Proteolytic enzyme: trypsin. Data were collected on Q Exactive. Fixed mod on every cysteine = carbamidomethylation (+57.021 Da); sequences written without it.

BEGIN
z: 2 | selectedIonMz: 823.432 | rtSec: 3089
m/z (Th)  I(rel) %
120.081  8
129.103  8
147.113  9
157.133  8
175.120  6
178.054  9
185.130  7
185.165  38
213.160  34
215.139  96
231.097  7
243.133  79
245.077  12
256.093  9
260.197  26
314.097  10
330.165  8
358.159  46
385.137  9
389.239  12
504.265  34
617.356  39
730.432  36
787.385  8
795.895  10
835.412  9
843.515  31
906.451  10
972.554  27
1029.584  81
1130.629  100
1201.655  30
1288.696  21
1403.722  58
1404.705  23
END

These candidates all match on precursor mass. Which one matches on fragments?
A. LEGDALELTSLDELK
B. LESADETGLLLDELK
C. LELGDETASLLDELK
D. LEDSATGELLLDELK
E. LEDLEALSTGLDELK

D: LEDSATGELLLDELK. Ion types: b and y; matched: 7 for A, 11 for B, 8 for C, 15 for D and 9 for E.

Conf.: 0.99
Fragment ions: {"129.103": "y_1-H2O", "147.113": "y_1", "215.139": "a_2", "243.133": "b_2", "245.077": "internal ED", "260.197": "y_2", "330.165": "a_3", "358.159": "b_3", "389.239": "y_3", "504.265": "y_4", "617.356": "y_5", "730.432": "y_6", "843.515": "y_7", "972.554": "y_8", "1029.584": "y_9", "1130.629": "y_10", "1201.655": "y_11", "1288.696": "y_12", "1403.722": "y_13"}